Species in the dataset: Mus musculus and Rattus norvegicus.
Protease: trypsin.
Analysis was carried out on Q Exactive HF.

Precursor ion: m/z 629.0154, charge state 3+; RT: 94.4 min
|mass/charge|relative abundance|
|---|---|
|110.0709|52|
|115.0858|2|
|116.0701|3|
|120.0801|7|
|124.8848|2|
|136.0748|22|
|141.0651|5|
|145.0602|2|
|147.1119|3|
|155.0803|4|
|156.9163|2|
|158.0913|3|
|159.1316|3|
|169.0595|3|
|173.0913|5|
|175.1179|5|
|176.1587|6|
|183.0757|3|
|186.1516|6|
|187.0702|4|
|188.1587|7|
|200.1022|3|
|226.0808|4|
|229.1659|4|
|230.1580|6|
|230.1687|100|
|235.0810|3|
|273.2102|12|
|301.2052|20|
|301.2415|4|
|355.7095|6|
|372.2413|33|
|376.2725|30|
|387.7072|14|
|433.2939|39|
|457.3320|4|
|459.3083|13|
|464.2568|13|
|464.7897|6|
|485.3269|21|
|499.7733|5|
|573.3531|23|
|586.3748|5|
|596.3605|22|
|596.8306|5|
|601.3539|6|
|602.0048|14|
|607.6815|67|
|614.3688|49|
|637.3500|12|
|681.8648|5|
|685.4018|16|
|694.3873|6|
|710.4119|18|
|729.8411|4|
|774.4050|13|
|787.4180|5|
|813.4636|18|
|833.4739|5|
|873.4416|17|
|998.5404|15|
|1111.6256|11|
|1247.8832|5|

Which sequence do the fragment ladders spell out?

Neutral mass 1884.024 Da (precursor m/z 629.0154, 3+).

We read the y series from the C-terminus, starting from water plus a proton (19.018):
y1 376.2725: +357.2547 = K(+229.16)
y3 637.3500: +261.0775 = a gap consistent with M(+15.99) + N
y4 774.4050: +137.0550 = H
Last y ion to whole peptide (MH+): 1110.63 = a gap, left open

b ladder from the N-terminus, baseline proton = 1.007:
b1 301.2052: +300.1979 = A with the terminal +229.16
b2 372.2413: +71.0361 = A
b3 485.3269: +113.0856 = L/I
b4 614.3688: +129.0419 = E
b5 685.4018: +71.0330 = A
b6 813.4636: +128.0618 = Q
b8 998.5404: +185.0768 = a gap consistent with A + N, or G + Q
b9 1111.6256: +113.0852 = L/I

Sequence with mass gaps: (tmt)-AALEAQ[gap 185.0768]LH[gap 261.0775]K(tmt). Any L could be I.

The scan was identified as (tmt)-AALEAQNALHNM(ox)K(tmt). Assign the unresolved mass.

185.0768: NA, 185.080 by calculation
261.0775: NM(ox), 261.078 by calculation
Total: 1884.029 Da calculated, 1884.024 Da from the precursor.

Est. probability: 99%
Ion assignments:
110.07: imm. H
200.10: int(AQ)
230.17: tag ion
273.21: a1
301.21: b1
355.71: y4-CH4SO++
372.24: b2
376.27: y1
387.71: y4++
457.33: a3
459.31: y2-CH4SO
485.33: b3
573.35: y3-CH4SO
586.37: a4
596.36: b4-H2O
607.68: p-CH4SO+++
614.37: b4
637.35: y3
681.86: b11++
685.40: b5
710.41: y4-CH4SO
774.41: y4
813.46: b6
998.54: b8
1111.63: b9